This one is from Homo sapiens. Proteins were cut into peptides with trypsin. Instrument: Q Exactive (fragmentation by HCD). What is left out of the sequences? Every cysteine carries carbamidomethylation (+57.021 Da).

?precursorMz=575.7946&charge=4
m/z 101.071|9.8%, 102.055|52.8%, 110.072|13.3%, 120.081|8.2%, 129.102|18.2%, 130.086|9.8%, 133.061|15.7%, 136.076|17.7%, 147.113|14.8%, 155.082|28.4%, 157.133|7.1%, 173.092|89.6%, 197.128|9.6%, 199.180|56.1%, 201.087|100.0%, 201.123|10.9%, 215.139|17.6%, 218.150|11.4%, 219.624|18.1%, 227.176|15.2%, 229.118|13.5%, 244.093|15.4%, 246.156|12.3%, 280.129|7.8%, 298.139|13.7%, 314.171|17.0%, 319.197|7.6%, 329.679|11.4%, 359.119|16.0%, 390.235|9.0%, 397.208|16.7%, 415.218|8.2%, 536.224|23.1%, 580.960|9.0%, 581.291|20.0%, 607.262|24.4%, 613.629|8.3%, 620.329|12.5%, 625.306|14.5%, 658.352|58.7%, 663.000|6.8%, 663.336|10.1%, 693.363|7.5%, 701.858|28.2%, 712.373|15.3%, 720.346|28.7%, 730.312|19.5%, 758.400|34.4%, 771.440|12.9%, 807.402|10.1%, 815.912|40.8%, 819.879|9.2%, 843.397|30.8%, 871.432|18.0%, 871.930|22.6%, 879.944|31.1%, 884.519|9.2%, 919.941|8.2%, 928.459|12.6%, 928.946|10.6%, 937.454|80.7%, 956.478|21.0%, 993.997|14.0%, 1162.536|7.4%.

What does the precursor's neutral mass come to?
2299.149 Da, which is the difference m/z − 1.00728 multiplied by 4.

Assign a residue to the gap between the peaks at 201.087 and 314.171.
The difference is 113.084, which corresponds to leucine or isoleucine (L/I), residue mass 113.084.

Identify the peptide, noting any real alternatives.
#1 AEIIDQDLYERLEHGQATAK (prob. 0.99)

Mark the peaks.
101.071,imm(Q)
102.055,imm(E)
110.072,imm(H)
129.102,y1-H2O
130.086,y1-NH3
136.076,imm(Y)
147.113,y1
173.092,a2
199.180,int(II-CO)
201.087,b2
201.123,y2-NH3
218.150,y2
227.176,int(II)
229.118,int(ID)
244.093,int(DQ)
314.171,b3
319.197,y3
359.119,int(DQD)
390.235,y4
620.329,y11²⁺
625.306,y16³⁺
663.000,y17³⁺
663.336,y17³⁺ iso1
701.858,y12²⁺
712.373,y7
758.400,y13²⁺
807.402,y14-NH3²⁺
815.912,y14²⁺
871.432,y15-NH3²⁺
871.930,y15-NH3²⁺ iso1
879.944,y15²⁺
928.946,y16-NH3²⁺
937.454,y16²⁺
993.997,y17²⁺

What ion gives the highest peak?
mz=201.087; ion=b2; description=the first 2 residues (AE), charge 1+

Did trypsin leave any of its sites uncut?
Number missed: 1, directly after R11.

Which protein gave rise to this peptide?
Epiplakin (EPPK1, P58107), residues 575 to 594.